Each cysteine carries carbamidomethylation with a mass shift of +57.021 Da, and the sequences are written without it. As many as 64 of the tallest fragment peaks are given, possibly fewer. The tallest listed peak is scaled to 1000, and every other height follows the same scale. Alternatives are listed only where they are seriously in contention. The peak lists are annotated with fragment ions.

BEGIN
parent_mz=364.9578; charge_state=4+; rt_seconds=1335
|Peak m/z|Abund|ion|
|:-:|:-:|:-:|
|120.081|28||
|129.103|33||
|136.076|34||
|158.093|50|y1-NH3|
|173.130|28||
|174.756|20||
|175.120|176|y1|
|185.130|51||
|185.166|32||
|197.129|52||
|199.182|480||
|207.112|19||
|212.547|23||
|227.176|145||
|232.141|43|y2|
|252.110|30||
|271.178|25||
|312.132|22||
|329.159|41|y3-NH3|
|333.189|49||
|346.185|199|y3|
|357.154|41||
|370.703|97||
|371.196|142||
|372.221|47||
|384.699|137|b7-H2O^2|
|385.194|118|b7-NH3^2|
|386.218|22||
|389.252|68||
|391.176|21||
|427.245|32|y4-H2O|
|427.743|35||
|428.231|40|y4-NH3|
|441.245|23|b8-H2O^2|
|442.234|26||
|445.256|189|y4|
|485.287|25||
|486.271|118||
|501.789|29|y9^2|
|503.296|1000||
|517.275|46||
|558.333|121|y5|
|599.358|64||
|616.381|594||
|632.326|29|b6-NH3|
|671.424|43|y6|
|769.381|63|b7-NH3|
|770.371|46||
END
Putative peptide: QLVNHGHILVNGR
Conf.: 0.99
Calculated mass: 1455.8059 Da
Mass error: -2.6 ppm
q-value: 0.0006
Protein's organism: Arabidopsis thaliana
Measured neutral mass: 1455.802 Da
Stretches of unproven order: Q1-N4, H5-H7

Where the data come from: Species: Arabidopsis thaliana. The study asks how the Arabidopsis circadian clock keeps a near-24 h period across ambient temperatures, focusing on the clock repressors TOC1 and PRR5 and their temperature-dependent ubiquitination and degradation by the E3 ligase LKP2. Protease used: trypsin. The mass spectrometer used was Orbitrap Exploris 480, with HCD as the fragmentation method.